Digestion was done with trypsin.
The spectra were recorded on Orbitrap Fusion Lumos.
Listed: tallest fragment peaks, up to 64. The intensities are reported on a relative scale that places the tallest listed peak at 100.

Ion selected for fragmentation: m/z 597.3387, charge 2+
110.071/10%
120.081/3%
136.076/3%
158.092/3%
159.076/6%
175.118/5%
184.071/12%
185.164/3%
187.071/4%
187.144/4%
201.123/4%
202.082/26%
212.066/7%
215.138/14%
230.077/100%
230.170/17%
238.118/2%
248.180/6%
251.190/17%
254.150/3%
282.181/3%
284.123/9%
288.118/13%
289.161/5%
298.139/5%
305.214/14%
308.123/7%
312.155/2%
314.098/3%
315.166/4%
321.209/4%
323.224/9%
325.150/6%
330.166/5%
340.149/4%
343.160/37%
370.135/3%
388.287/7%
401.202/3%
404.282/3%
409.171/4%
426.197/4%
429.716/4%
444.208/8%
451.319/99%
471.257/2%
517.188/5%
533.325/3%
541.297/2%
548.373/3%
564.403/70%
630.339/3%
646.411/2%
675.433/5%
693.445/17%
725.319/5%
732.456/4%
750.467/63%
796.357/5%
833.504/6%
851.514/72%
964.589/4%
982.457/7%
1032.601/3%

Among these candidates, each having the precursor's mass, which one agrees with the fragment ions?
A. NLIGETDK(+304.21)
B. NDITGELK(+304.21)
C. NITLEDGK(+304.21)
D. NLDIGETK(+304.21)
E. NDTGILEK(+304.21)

Choose B, NDITGELK(+304.21).

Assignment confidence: 99%
Marked peaks: int TG 159.076 | int GE 187.071 | int IT-CO 187.144 | a(2) 202.082 | b(2)-H2O 212.066 | int IT 215.138 | b(2) 230.077 | int TGE 288.118 | whole tag 305.214 | int DIT-H2O 312.155 | a(3) 315.166 | b(3)-H2O 325.150 | int DIT 330.166 | b(3) 343.160 | int ITGE 401.202 | b(4)-H2O 426.197 | b(4) 444.208 | y(1) 451.319 | y(2) 564.403 | y(3)-H2O 675.433 | y(3) 693.445 | y(4)-H2O 732.456 | y(4) 750.467 | y(5)-H2O 833.504 | y(5) 851.514 | y(6) 964.589